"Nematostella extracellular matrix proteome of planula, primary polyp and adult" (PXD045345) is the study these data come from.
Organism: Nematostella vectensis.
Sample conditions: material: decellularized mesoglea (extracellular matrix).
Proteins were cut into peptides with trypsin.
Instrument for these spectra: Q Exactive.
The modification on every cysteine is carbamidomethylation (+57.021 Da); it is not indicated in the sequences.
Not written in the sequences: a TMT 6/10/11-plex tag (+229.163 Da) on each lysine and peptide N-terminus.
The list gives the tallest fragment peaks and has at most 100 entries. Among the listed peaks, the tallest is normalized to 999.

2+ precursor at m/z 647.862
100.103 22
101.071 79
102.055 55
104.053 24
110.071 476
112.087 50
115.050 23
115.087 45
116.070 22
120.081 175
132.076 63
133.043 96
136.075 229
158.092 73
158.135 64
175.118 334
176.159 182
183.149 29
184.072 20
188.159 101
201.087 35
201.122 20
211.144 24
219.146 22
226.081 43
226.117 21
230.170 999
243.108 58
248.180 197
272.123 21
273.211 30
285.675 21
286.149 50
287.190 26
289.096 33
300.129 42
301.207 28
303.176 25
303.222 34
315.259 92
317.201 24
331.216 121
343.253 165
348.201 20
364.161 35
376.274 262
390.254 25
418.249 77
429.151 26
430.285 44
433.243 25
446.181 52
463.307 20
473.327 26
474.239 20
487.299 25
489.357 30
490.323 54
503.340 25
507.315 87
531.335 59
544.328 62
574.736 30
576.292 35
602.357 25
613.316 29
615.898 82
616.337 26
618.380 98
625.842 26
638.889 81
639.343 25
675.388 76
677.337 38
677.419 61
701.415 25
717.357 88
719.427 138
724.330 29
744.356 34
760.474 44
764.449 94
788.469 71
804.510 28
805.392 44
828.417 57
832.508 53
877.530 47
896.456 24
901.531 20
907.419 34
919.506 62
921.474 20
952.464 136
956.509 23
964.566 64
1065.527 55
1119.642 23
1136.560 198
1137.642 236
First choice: LFQTICQR (confidence 0.99)
Formula: C54[13C]4H96N15[15N]O15S; Share of listed intensity explained: 38%; Protein: BRISC and BRCA1-A complex member 1 (NEMVEDRAFT_v1g245600, A7SJ60); Protein positions: 189-196; Species: Nematostella vectensis
Matched peaks: {"y1": 175.12, "y2": 303.18, "y4": 576.29, "y5": 677.34, "y6": 805.39, "y7": 952.46, "b1": 343.25, "b2": 490.32, "b3": 618.38, "b4": 719.43, "b5": 832.51, "y1-NH3": 158.09, "y2-NH3": 286.15, "y3-NH3": 446.18, "b4-H2O": 701.42, "a1": 315.26, "a5": 804.51, "p-NH3(2+)": 639.34, "Q immonium": 101.07, "R-NH3 immonium": 112.09, "F immonium": 120.08, "C(cam) immonium": 133.04, "cleaved tag": 230.17}